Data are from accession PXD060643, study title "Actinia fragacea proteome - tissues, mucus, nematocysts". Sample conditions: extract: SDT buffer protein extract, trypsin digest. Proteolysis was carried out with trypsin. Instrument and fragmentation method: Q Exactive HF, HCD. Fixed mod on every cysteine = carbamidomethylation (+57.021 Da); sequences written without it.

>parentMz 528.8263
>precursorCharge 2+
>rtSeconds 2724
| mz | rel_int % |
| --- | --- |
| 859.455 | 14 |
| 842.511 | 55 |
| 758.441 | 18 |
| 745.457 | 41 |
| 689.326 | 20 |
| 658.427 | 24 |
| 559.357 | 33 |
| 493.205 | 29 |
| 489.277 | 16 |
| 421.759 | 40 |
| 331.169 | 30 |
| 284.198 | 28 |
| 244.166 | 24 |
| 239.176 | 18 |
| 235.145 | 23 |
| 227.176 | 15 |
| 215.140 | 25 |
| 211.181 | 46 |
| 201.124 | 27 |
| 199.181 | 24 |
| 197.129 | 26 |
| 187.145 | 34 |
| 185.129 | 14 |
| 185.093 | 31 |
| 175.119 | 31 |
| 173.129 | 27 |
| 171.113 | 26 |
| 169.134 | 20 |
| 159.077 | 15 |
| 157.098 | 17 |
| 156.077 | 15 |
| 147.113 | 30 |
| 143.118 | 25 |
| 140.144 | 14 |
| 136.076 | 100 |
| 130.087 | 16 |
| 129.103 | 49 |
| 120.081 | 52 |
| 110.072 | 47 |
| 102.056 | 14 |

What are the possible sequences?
{"LTPSVTILGR": 0.99}

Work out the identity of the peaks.
175.12	y1
187.15	a2
197.13	b2-H2O
215.14	b2
284.20	a3
421.76	y8^2
559.36	y5
658.43	y6
745.46	y7
842.51	y8

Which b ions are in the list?
b2.

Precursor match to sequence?
Computed m/z 528.8242, giving +3.9 ppm error.

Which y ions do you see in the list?
y1, y5, y6, y7 and y8.

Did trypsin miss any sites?
None present.